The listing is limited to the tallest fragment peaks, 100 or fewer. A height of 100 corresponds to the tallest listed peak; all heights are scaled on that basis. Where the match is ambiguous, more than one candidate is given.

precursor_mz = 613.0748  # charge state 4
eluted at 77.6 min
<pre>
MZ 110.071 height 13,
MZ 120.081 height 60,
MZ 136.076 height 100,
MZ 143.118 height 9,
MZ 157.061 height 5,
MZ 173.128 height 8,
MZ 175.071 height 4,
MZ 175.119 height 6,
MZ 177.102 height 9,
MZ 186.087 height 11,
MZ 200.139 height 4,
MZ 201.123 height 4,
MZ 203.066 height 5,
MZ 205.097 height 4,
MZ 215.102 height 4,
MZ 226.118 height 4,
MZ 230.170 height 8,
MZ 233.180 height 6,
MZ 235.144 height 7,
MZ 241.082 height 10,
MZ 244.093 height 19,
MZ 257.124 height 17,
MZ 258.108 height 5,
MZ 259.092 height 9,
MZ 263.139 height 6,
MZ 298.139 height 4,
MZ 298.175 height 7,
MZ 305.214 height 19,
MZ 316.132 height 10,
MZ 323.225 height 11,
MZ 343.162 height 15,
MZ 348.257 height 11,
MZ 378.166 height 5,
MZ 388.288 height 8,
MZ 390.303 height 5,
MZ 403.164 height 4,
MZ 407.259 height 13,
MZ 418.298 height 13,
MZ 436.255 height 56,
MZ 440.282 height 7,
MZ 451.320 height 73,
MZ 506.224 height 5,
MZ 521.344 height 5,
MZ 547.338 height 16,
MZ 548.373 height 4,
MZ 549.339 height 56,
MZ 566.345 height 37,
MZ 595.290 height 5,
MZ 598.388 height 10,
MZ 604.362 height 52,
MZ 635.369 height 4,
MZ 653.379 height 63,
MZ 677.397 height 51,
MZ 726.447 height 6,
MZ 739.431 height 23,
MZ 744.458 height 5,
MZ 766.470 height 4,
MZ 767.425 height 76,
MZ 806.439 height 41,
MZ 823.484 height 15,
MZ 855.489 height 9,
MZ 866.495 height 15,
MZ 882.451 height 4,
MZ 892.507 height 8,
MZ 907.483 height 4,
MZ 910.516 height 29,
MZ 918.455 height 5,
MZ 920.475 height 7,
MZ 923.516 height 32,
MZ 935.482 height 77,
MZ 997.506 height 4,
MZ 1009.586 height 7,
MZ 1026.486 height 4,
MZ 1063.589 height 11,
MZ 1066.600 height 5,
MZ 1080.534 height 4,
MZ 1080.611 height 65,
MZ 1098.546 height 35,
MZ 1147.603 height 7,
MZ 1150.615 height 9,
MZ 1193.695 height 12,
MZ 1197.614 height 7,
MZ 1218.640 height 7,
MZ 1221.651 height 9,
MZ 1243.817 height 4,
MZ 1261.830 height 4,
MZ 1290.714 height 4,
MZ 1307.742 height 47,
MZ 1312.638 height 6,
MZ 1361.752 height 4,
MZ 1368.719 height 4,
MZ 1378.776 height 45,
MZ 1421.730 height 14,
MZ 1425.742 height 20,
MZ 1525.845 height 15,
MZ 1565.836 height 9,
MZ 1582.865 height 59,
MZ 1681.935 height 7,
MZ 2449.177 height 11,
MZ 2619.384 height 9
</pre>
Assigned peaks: 136.076 = imm Y, 305.214 = intact tag, 343.162 = int(VDQ), 378.166 = int(YVD), 436.255 = b1, 451.320 = y1, 506.224 = int(YVDQ), 521.344 = a2, 549.339 = b2, 566.345 = y2, 635.369 = y3-H2O, 653.379 = y3, 677.397 = b3, 766.470 = y4, 806.439 = b4, 823.484 = y5, 892.507 = y6-H2O, 907.483 = a5, 910.516 = y6, 918.455 = b5-NH3, 935.482 = b5, 1009.586 = y7, 1080.534 = b6-H2O, 1098.546 = b6, 1197.614 = b7, 1312.638 = b8
Candidate: [+304.2071]-MIQEEYVDQVSGLSDK[+304.2071] 99%
Elemental formula: C94[13C]14H175N21[15N]4O36S; Calculated mass: 2448.2703 Da; Precursor mass error: -0.1 ppm; Explained intensity: 43%; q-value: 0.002; From protein: Glutamate receptor ionotropic, NMDA 2B (Grin2b, Q00960); Neutral mass: 2448.270 Da

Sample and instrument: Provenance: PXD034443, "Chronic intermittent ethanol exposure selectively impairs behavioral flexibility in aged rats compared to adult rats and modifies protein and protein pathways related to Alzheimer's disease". The analysed material came from Rattus norvegicus. The digest was prepared with trypsin. What were the spectra measured on? Q Exactive HF.